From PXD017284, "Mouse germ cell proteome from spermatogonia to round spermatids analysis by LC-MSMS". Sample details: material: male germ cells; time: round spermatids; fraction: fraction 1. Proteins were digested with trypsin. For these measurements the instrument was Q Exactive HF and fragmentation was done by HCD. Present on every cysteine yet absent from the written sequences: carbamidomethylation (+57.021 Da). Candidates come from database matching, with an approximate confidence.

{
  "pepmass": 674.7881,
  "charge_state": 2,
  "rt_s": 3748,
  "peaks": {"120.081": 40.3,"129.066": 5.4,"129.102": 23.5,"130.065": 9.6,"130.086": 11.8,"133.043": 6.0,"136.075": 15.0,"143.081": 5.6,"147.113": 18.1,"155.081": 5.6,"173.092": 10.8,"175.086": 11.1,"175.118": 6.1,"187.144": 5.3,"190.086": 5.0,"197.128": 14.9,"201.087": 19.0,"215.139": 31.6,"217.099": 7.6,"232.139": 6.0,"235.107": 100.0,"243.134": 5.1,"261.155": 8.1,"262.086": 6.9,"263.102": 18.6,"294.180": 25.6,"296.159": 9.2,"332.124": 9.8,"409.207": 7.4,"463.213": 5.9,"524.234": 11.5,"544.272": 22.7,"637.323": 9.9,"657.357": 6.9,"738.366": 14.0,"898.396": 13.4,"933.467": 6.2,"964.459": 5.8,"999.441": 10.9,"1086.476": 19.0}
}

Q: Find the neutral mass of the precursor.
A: Take the m/z, subtract 1.00728, multiply what remains by 2, and you get 1347.562 Da.

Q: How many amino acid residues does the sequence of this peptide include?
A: It contains 11 residues.

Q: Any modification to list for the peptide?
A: No modification to report.

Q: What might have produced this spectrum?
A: DFSTCTLDDFK (0.99)

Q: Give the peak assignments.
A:
120.08 imm F
129.10 y1-H2O
130.09 y1-NH3
133.04 imm C(cam)
147.11 y1
187.14 internal-TL-CO
197.13 internal-TL-H2O
215.14 internal-TL
235.11 a2
262.09 internal-TC
263.10 b2
294.18 y2
332.12 b3-H2O
409.21 y3
524.23 y4
637.32 y5
738.37 y6
898.40 y7
999.44 y8
1086.48 y9

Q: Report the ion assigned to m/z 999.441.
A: m/z 999.441 = y8; the last 8 residues (TCTLDDFK), charge 1+.

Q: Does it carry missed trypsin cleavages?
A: No.

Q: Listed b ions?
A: b2.